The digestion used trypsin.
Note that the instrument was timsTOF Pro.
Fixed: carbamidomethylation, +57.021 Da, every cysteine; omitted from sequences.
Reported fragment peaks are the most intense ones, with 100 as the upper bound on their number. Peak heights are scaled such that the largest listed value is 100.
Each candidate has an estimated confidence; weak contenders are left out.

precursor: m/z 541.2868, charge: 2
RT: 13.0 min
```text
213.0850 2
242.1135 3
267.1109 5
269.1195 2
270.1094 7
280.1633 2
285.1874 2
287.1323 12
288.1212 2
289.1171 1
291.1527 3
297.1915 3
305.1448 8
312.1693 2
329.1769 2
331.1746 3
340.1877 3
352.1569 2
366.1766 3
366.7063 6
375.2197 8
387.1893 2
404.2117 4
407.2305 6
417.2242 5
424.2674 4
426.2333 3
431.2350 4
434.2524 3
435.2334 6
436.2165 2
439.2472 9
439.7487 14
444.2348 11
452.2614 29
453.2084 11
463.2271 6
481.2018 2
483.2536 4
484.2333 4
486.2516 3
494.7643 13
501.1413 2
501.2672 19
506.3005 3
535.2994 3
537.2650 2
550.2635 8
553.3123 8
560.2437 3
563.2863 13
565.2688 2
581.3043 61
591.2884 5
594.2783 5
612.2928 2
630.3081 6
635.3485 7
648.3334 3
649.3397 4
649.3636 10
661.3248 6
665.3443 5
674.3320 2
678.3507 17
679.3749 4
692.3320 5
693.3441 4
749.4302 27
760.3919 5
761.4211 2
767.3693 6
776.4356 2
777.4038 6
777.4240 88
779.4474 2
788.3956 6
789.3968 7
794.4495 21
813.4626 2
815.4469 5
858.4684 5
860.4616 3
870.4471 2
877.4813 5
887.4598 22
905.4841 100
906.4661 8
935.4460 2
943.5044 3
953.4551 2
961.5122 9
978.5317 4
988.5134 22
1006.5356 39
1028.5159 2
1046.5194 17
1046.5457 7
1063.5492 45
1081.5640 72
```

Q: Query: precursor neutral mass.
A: Result 1080.559 Da; calc: (m/z − 1.00728) × 2.

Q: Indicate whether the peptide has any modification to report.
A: No, nothing to report.

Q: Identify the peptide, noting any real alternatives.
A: KSVHEPVQTG
Conf.: 99%

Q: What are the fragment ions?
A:
b8: 905.48
b7: 777.42
precursor: 1081.56
b5: 581.30
b9: 1006.54
b4: 452.26
a7: 749.43
b8-H2O: 887.46
b9-H2O: 988.51
y5: 501.27
b6: 678.35
b9-H2O^2: 494.76
b5-H2O: 563.29
y3-H2O: 287.13
internal-SVHE: 453.21
b8-H2O^2: 444.23
a5: 553.31
y3: 305.14
internal-VHEP: 463.23
y7: 767.37
b6-NH3: 661.32
b4-NH3: 435.23
y6: 630.31
a8: 877.48
b7-NH3: 760.39
y5-H2O: 483.25
a9: 978.53
y4: 404.21
a4: 424.27
y5-NH3: 484.23
internal-VHE: 366.18
b4-H2O: 434.25
b6-NH3^2: 331.17
b5^2: 291.15
b3-H2O: 297.19
internal-PVQT: 426.23
y9: 953.46
y4-NH3: 387.19
y3-NH3: 288.12
y9-H2O: 935.45
y6-H2O: 612.29

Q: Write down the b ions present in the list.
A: b4, b5, b6, b7, b8 and b9.